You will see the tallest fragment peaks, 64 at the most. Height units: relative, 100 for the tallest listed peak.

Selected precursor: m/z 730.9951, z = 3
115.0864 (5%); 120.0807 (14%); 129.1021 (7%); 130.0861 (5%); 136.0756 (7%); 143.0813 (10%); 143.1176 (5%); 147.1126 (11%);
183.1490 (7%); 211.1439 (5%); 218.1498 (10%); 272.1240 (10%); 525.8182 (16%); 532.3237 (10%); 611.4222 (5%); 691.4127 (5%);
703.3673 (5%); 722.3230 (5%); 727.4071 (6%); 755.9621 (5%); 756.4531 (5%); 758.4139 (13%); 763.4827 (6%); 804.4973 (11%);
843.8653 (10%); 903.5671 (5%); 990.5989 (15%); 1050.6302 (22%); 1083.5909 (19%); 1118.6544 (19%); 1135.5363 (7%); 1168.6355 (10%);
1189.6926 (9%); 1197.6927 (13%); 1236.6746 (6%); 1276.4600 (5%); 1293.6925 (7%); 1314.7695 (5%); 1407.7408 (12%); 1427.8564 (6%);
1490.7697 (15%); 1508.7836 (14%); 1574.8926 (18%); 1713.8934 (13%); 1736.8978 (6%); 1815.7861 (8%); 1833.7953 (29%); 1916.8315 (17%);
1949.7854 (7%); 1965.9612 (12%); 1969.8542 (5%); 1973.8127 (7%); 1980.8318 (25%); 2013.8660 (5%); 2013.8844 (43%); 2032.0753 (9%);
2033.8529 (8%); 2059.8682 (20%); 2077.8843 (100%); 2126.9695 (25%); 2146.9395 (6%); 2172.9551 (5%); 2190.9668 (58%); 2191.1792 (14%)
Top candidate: LPM(ox)FGC(cam)TDATQVLAEVGEAK with a calcium ion in place of two protons (+37.947 Da); the site is not settled (tentative, 40%)
Measured neutral mass: 2189.963 Da
Annotation: 120.0807 is Imm-F; 129.1021 is y1-H2O; 130.0861 is y1-NH3; 147.1126 is y1; 183.1490 is a2; 211.1439 is b2; 218.1498 is y2; 703.3673 is y7; 843.8653 is y16^2+; 1276.4600 is b11; 1815.7861 is y17-H2O; 1833.7953 is y17; 1916.8315 is y18-CH4SO; 1973.8127 is b18; 1980.8318 is y18; 2013.8844 is y19-CH4SO; 2059.8682 is y19-H2O; 2077.8843 is y19; 2190.9668 is precursor

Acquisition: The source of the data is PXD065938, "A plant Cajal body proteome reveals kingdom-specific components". Organism of origin: Nicotiana benthamiana. The digest was prepared with trypsin. The peak lists were processed by MaxQuant, which moves fragments of known charge to their 1+ m/z.